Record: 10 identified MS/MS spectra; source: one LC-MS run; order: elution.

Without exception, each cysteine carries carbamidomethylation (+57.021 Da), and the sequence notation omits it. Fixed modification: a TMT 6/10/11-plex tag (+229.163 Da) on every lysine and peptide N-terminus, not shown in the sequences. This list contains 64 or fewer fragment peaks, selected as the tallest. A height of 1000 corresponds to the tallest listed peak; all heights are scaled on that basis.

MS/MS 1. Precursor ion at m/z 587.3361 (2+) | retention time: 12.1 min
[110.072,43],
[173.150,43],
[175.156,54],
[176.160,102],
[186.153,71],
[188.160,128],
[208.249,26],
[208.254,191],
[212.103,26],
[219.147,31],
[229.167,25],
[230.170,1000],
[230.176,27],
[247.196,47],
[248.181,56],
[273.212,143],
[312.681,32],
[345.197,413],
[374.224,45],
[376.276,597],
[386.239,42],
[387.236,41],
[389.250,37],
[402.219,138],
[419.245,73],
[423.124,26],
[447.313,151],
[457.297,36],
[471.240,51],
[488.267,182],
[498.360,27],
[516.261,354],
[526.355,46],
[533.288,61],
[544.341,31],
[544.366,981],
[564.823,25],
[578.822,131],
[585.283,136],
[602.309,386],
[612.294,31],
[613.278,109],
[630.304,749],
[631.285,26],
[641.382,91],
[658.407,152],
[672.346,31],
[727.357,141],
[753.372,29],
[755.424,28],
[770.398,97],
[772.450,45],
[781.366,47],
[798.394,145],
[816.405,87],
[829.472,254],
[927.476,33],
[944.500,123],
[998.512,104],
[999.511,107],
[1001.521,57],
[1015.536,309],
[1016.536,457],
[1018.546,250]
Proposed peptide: DGNNPAK
Match confidence: high
Other candidates: n/a
Bond coverage: 6 of 6 | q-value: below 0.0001
Fragment assignments: {"y_1": 376.276, "y_2": 447.313, "y_3": 544.366, "y_4": 658.407, "y_5": 772.450, "y_6": 829.472, "b_1": 345.197, "b_2": 402.219, "b_3": 516.261, "b_4": 630.304, "b_5": 727.357, "b_6": 798.394, "y_3-H2O": 526.355, "y_4-NH3": 641.382, "y_5-NH3": 755.424, "b_4-H2O": 612.294, "b_4-NH3": 613.278, "b_6-NH3": 781.366, "a_2": 374.224, "a_3": 488.267, "a_4": 602.309, "a_6": 770.398, "precursor-NH3++": 578.822, "int NP": 212.103, "whole tag": 230.170}

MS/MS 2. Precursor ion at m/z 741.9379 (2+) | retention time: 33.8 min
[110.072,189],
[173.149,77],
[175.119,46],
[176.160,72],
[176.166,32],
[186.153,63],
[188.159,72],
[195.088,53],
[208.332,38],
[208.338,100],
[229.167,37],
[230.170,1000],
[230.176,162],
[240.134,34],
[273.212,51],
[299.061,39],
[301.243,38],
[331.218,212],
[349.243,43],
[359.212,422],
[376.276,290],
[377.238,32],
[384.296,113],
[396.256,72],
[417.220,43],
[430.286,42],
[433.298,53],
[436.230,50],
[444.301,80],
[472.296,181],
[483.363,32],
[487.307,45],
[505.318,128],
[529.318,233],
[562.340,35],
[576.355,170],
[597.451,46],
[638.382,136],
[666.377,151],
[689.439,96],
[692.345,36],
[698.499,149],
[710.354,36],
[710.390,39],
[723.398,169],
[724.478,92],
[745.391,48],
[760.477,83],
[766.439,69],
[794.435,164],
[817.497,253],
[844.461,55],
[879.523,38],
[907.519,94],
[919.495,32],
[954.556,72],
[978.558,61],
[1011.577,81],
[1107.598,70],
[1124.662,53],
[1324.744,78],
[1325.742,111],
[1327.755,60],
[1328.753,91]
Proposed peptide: ELGHGALAEK
Match confidence: high
Other candidates: n/a
Bond coverage: 9 of 9 | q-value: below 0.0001
Fragment assignments: {"y_1": 376.276, "y_2": 505.318, "y_3": 576.355, "y_4": 689.439, "y_5": 760.477, "y_6": 817.497, "y_7": 954.556, "y_8": 1011.577, "y_9": 1124.662, "b_1": 359.212, "b_2": 472.296, "b_3": 529.318, "b_4": 666.377, "b_5": 723.398, "b_6": 794.435, "b_7": 907.519, "b_8": 978.558, "b_9": 1107.598, "y_2-H2O": 487.307, "a_1": 331.218, "a_2": 444.301, "a_4": 638.382, "a_6": 766.439, "a_7": 879.523, "int GH": 195.088, "immonium H": 110.072, "whole tag": 230.170}

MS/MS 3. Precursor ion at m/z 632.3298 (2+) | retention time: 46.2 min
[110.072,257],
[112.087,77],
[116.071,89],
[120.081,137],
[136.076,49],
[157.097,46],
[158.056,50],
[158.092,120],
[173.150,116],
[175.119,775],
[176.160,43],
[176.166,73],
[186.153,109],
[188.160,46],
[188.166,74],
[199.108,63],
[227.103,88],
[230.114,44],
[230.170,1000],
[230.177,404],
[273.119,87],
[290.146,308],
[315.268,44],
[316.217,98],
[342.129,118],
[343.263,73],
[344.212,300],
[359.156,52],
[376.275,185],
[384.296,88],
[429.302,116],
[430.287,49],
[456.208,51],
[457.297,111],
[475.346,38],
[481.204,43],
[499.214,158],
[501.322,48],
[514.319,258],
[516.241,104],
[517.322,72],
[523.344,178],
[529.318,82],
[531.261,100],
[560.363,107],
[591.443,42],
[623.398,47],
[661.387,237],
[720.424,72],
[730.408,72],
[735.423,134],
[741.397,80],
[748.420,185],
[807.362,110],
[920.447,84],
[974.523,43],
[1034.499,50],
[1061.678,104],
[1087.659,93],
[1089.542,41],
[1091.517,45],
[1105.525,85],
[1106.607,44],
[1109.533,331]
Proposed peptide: NLGFSPEDR
Match confidence: high
Other candidates: n/a
Bond coverage: 7 of 8 | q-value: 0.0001
Fragment assignments: {"y_1": 175.119, "y_2": 290.146, "y_4": 516.241, "y_7": 807.362, "y_8": 920.447, "b_1": 344.212, "b_2": 457.297, "b_3": 514.319, "b_4": 661.387, "b_5": 748.420, "b_7": 974.523, "b_8": 1089.542, "y_1-NH3": 158.092, "y_2-NH3": 273.119, "y_4-NH3": 499.214, "b_5-H2O": 730.408, "a_1": 316.217, "a_2": 429.302, "a_5": 720.424, "int PED": 342.129, "immonium R-NH3": 112.087, "immonium F": 120.081, "whole tag": 230.170}

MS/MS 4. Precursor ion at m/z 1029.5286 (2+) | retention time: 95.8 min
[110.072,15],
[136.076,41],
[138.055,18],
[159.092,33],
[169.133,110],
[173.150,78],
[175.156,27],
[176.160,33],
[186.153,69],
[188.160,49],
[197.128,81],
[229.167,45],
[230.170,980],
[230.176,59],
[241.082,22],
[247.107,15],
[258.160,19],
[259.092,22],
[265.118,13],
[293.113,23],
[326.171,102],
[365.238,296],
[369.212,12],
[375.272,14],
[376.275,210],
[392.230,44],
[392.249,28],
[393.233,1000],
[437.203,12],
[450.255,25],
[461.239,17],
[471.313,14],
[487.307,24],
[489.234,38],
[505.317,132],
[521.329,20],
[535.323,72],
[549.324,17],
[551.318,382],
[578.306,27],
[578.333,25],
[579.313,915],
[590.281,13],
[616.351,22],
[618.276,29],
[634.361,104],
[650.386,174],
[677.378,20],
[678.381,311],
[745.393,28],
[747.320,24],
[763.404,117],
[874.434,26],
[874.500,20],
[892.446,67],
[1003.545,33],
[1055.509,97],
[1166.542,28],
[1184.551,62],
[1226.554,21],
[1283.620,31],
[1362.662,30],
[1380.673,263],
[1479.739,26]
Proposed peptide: YWVPVEYEEEEK
Match confidence: high
Other candidates: n/a
Bond coverage: 11 of 11 | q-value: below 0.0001
Fragment assignments: {"y_1": 376.275, "y_2": 505.317, "y_3": 634.361, "y_4": 763.404, "y_5": 892.446, "y_6": 1055.509, "y_7": 1184.551, "y_8": 1283.620, "y_9": 1380.673, "y_10": 1479.739, "b_1": 393.233, "b_2": 579.313, "b_3": 678.381, "b_5": 874.500, "b_6": 1003.545, "y_2-H2O": 487.307, "y_3-H2O": 616.351, "y_4-H2O": 745.393, "y_5-H2O": 874.434, "y_7-H2O": 1166.542, "y_9-H2O": 1362.662, "a_1": 365.238, "a_2": 551.318, "a_3": 650.386, "int VP-CO": 169.133, "int VP": 197.128, "int EE-H2O": 241.082, "int EE": 259.092, "int EY-CO": 265.118, "int EY": 293.113, "int PVE": 326.171, "int PVEY": 489.234, "int PVEYE": 618.276, "int PVEYEE": 747.320, "immonium Y": 136.076, "immonium W": 159.092, "whole tag": 230.170}

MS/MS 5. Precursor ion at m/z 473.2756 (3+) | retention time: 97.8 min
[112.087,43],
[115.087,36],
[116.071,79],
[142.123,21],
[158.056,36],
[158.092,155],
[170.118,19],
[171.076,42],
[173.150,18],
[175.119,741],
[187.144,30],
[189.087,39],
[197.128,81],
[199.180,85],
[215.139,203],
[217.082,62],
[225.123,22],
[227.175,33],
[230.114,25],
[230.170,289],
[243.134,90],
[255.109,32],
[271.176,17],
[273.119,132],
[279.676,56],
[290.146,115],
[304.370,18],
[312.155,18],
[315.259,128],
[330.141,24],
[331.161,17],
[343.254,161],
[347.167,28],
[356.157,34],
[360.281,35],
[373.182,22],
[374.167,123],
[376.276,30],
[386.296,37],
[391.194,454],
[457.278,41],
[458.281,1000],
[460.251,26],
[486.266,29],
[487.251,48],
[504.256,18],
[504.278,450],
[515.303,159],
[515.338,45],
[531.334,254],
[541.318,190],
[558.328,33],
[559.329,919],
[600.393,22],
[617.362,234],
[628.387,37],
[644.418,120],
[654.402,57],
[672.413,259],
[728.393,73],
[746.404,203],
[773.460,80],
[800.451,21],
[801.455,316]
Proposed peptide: IDTIEIITDR
Match confidence: high
Other candidates: n/a
Bond coverage: 9 of 9 | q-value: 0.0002
Fragment assignments: {"y_1": 175.119, "y_2": 290.146, "y_3": 391.194, "y_4": 504.278, "y_5": 617.362, "y_6": 746.404, "b_1": 343.254, "b_2": 458.281, "b_3": 559.329, "b_4": 672.413, "b_5": 801.455, "y_1-NH3": 158.092, "y_2-NH3": 273.119, "y_3-H2O": 373.182, "y_3-NH3": 374.167, "y_4-H2O": 486.266, "y_4-NH3": 487.251, "y_6-H2O": 728.393, "b_3-H2O": 541.318, "b_4-H2O": 654.402, "a_1": 315.259, "a_3": 531.334, "a_4": 644.418, "a_5": 773.460, "int TI-CO": 187.144, "int DT-CO": 189.087, "int TI-H2O": 197.128, "int II-CO": 199.180, "int TI": 215.139, "int DT": 217.082, "int IE-H2O": 225.123, "int II": 227.175, "int IE": 243.134, "immonium R-NH3": 112.087, "whole tag": 230.170}

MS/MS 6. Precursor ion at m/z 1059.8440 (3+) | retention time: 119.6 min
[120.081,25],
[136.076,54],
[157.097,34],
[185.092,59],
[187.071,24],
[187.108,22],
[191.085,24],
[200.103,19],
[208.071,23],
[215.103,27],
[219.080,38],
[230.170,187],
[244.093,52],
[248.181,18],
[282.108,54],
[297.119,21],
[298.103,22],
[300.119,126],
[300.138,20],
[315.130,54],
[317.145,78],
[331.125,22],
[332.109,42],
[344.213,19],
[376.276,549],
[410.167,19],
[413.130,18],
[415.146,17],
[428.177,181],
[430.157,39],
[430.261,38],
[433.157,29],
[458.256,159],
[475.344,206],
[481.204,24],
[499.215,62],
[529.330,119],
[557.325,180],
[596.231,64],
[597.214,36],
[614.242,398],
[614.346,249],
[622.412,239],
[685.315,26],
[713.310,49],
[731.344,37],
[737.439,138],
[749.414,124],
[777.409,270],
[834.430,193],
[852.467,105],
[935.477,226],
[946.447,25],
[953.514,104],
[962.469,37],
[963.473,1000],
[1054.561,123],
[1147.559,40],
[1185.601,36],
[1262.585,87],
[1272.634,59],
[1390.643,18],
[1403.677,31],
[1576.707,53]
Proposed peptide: GGNVGYGEPSDQADVVMSMTTDDFVK
Match confidence: high
Other candidates: n/a
Bond coverage: 21 of 25 | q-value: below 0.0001
Fragment assignments: {"y_1": 376.276, "y_2": 475.344, "y_3": 622.412, "y_4": 737.439, "y_5": 852.467, "y_6": 953.514, "y_7": 1054.561, "y_8": 1185.601, "y_9": 1272.634, "y_10": 1403.677, "b_2": 344.213, "b_3": 458.256, "b_4": 557.325, "b_5": 614.346, "b_6": 777.409, "b_7": 834.430, "b_8": 963.473, "b_10": 1147.559, "b_11": 1262.585, "b_12": 1390.643, "b_14": 1576.707, "b_8-NH3": 946.447, "a_3": 430.261, "a_4": 529.330, "a_6": 749.414, "a_8": 935.477, "int VG": 157.097, "int PS": 185.092, "int GE": 187.071, "int DV-CO": 187.108, "int MS-CO": 191.085, "int QA": 200.103, "int DV": 215.103, "int MS": 219.080, "int DQ": 244.093, "int PSD-H2O": 282.108, "int PSD": 300.119, "int DQA": 315.130, "int SDQ": 331.125, "int TDD": 332.109, "int PSDQ": 428.177, "int DQAD": 430.157, "int TTDD": 433.157, "int PSDQA": 499.215, "int PSDQAD": 614.242, "immonium F": 120.081, "immonium Y": 136.076, "whole tag": 230.170}

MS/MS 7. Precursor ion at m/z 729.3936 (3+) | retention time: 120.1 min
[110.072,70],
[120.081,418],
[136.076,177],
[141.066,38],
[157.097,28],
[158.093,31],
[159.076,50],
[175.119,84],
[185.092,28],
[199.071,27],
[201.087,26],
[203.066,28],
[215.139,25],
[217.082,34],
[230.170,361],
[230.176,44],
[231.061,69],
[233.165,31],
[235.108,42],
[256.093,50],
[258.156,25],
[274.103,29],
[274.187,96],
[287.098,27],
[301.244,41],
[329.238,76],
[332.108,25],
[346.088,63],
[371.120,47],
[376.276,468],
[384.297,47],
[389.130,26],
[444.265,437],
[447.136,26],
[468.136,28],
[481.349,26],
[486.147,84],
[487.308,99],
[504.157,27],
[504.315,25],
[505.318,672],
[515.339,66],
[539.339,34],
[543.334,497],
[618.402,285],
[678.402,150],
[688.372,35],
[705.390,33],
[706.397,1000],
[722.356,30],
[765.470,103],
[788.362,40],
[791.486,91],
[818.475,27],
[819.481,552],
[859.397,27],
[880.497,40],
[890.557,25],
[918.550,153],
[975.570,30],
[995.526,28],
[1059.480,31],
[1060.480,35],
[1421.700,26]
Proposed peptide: VDVYIVGTDDDFIEK
Match confidence: high
Other candidates: n/a
Bond coverage: 13 of 14 | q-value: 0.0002
Fragment assignments: {"y_1": 376.276, "y_2": 505.318, "y_3": 618.402, "y_4": 765.470, "y_5": 880.497, "y_6": 995.526, "b_1": 329.238, "b_2": 444.265, "b_3": 543.334, "b_4": 706.397, "b_5": 819.481, "b_6": 918.550, "b_7": 975.570, "b_11": 1421.700, "y_2-H2O": 487.308, "a_1": 301.244, "a_3": 515.339, "a_4": 678.402, "a_5": 791.486, "a_6": 890.557, "int GT-H2O": 141.066, "int VG": 157.097, "int GT": 159.076, "int TD-H2O": 199.071, "int DD-CO": 203.066, "int TD": 217.082, "int DD": 231.061, "int GTD-H2O": 256.093, "int GTD": 274.103, "int TDD": 332.108, "int DDD": 346.088, "int GTDD": 389.130, "int TDDD": 447.136, "immonium F": 120.081, "immonium Y": 136.076, "whole tag": 230.170}

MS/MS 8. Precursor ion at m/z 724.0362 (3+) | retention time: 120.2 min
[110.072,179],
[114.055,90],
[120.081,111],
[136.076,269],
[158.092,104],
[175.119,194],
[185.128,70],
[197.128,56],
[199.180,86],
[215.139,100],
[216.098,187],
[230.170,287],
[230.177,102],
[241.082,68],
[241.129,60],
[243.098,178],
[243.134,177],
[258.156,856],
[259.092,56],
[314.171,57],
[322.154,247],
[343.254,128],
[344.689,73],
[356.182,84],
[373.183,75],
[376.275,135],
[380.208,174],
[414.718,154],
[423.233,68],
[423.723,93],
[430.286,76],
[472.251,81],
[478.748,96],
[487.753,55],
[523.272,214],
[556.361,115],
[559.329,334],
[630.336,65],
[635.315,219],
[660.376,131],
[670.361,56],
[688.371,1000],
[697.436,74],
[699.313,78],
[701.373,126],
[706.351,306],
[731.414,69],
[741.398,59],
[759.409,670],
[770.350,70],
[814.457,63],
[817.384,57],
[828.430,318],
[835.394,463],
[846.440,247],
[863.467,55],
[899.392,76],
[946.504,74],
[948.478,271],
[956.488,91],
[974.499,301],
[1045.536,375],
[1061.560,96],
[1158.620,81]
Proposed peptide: LSEEASQALIEAYVDM(ox)R
Match confidence: high
Other candidates: n/a
Bond coverage: 14 of 16 | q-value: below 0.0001
Fragment assignments: {"y_1": 175.119, "y_2": 322.154, "y_5": 699.313, "y_6": 770.350, "y_7": 899.392, "y_12++": 706.351, "b_1": 343.254, "b_2": 430.286, "b_3": 559.329, "b_4": 688.371, "b_5": 759.409, "b_6": 846.440, "b_7": 974.499, "b_8": 1045.536, "b_9": 1158.620, "y_1-NH3": 158.092, "y_2-CH4SO": 258.156, "y_3-CH4SO": 373.183, "y_4-CH4SO": 472.251, "y_5-CH4SO": 635.315, "y_7-CH4SO": 835.394, "y_8-CH4SO": 948.478, "y_9-CH4SO": 1061.560, "b_4-H2O": 670.361, "b_5-H2O": 741.398, "b_6-H2O": 828.430, "b_7-H2O": 956.488, "a_4": 660.376, "a_5": 731.414, "a_7": 946.504, "int AL": 185.128, "int IE-CO": 215.139, "int SQ": 216.098, "int EE-H2O": 241.082, "int IE": 243.134, "int EE": 259.092, "int IEA": 314.171, "immonium Y": 136.076, "whole tag": 230.170}

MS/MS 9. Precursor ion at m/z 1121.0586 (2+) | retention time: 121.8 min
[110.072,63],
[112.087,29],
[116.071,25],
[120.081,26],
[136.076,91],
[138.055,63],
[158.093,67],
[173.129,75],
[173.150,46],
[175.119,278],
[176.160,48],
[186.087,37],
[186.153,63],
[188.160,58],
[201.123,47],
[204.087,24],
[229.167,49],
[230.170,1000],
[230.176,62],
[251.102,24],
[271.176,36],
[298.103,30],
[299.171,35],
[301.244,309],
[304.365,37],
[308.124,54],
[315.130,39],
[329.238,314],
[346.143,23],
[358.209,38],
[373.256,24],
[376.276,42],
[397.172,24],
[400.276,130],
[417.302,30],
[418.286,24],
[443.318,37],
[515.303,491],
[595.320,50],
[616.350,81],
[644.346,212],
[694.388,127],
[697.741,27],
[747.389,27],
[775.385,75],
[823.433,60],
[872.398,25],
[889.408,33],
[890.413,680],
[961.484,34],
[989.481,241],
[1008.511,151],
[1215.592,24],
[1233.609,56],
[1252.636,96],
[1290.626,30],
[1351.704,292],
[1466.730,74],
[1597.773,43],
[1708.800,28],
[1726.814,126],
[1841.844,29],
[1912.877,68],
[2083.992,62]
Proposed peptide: VADEMDVMLGQEVGYSIR
Match confidence: high
Other candidates: n/a
Bond coverage: 13 of 17 | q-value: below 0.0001
Fragment assignments: {"y_1": 175.119, "y_5": 595.320, "y_6": 694.388, "y_7": 823.433, "y_9": 1008.511, "y_11": 1252.636, "y_12": 1351.704, "y_13": 1466.730, "y_14": 1597.773, "y_15": 1726.814, "y_16": 1841.844, "y_17": 1912.877, "b_1": 329.238, "b_2": 400.276, "b_3": 515.303, "b_4": 644.346, "b_5": 775.385, "b_6": 890.413, "b_7": 989.481, "b_9": 1233.609, "b_10": 1290.626, "y_1-NH3": 158.093, "y_2-NH3": 271.176, "y_3-NH3": 358.209, "y_15-H2O": 1708.800, "b_6-H2O": 872.398, "b_9-H2O": 1215.592, "a_1": 301.244, "a_4": 616.350, "a_5": 747.389, "a_7": 961.484, "int SI-CO": 173.129, "int GQ": 186.087, "int SI": 201.123, "int YS": 251.102, "int LGQ": 299.171, "int GYS": 308.124, "int GQE": 315.130, "int MDV": 346.143, "immonium R-NH3": 112.087, "immonium Y": 136.076, "whole tag": 230.170}

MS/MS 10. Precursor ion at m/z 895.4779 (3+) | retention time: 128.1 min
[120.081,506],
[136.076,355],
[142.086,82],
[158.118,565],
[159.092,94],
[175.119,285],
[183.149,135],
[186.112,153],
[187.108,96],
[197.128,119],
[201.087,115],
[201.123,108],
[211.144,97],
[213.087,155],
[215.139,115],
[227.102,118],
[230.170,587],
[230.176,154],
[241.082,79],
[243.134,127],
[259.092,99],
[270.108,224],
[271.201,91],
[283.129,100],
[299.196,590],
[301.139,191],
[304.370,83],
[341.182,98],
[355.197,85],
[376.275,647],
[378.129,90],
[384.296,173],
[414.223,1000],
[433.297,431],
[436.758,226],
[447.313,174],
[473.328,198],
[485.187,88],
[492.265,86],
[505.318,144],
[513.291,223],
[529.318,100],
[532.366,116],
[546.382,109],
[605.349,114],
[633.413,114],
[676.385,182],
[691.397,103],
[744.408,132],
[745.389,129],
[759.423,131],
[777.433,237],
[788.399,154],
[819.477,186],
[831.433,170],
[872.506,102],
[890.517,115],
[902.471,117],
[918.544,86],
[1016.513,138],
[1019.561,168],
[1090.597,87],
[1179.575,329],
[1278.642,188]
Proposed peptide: DFIATLEAEAFDDVVGETVGK
Match confidence: high
Other candidates: n/a
Bond coverage: 13 of 20 | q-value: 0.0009
Fragment assignments: {"y_1": 376.275, "y_2": 433.297, "y_3": 532.366, "y_4": 633.413, "y_6": 819.477, "y_7": 918.544, "b_2": 492.265, "b_3": 605.349, "b_4": 676.385, "b_5": 777.433, "b_6": 890.517, "b_7": 1019.561, "b_8": 1090.597, "b_5-H2O": 759.423, "b_6-H2O": 872.506, "int FDD": 378.129, "immonium F": 120.081, "whole tag": 230.170}

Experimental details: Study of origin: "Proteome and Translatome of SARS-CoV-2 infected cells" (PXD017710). The sample material stems from Homo sapiens. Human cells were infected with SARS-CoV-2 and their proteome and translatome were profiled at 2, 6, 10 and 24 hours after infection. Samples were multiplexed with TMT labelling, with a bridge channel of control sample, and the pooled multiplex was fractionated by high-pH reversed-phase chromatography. The digesting enzyme was trypsin. Instrument and fragmentation method: Q Exactive HF, HCD.